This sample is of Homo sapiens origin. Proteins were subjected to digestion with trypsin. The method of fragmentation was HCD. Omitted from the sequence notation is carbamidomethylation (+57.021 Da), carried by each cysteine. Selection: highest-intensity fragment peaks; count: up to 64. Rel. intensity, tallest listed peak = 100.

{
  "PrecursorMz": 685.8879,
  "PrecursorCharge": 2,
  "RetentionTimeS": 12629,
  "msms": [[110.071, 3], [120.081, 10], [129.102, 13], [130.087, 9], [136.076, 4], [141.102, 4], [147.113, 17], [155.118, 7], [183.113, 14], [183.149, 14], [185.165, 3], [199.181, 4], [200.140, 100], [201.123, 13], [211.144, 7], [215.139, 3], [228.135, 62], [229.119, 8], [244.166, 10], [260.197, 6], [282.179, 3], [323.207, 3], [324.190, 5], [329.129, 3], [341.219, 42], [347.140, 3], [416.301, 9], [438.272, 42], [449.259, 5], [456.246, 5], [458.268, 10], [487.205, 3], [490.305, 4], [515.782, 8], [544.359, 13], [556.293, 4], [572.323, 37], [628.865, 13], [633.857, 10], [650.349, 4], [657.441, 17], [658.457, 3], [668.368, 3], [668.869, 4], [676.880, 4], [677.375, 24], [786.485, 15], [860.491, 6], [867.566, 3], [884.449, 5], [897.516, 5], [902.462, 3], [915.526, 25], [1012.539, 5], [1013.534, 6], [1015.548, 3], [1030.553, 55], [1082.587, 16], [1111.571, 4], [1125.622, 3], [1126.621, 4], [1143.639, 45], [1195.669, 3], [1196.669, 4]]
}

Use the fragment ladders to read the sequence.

With a charge of 2+, the precursor at m/z 685.8879 amounts to 1369.761 Da as a neutral molecule.

y-ion ladder, read starting at the C-terminus, from H2O plus a proton (19.018):
y1 147.113: +128.095 = K
y2 260.197: +113.084 = L/I
y3 416.301: +156.104 = R
y4 544.359: +128.058 = Q
y5 657.441: +113.082 = L/I
y6 786.485: +129.044 = E
y7 915.526: +129.041 = E
y8 1030.553: +115.027 = D
y9 1143.639: +113.086 = L/I
Going from the last y ion to the whole peptide (MH+): 227.13 = possibly A + R, or L/I + N, or Q + V (order not shown)

From a start of one proton (1.007), the b ions read from the N-terminal end:
b2 228.135: +227.128 = possibly A + R, or L/I + N, or Q + V (order not shown)
b3 341.219: +113.084 = L/I
b4 456.246: +115.027 = D
b? 1111.571: +655.325 = a gap of unknown composition
From the end of the b ladder to the whole peptide (MH+, less water): 241.19 = possibly K + L/I (order not shown)

Together the steps give (227.128 Da)LDEELQRLK, with each open stretch written as its mass. Leu and Ile weigh the same, so both are written L.

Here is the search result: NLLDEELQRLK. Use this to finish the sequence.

NL weighs 227.127, for the gap of 227.128.
The peptide's calculated mass is 1369.757 Da.

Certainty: 99%
Ion assignments: 147.113 y1, 260.197 y2, 416.301 y3, 544.359 y4, 657.441 y5, 786.485 y6, 915.526 y7, 458.268 y7++, 1030.553 y8, 515.782 y8++, 1143.639 y9, 572.323 y9++, 628.865 y10++, 228.135 b2, 341.219 b3, 456.246 b4, 1111.571 b9, 556.293 b9++, 129.102 y1-H2O, 130.087 y1-NH3, 897.516 y7-H2O, 449.259 y7-H2O++, 1012.539 y8-H2O, 1013.534 y8-NH3, 1125.622 y9-H2O, 1126.621 y9-NH3, 323.207 b3-H2O, 324.190 b3-NH3, 200.140 a2, 676.880 parent-H2O++, 677.375 parent-NH3++, 201.123 int(LD-CO), 229.119 int(LD), 487.205 int(LDEE)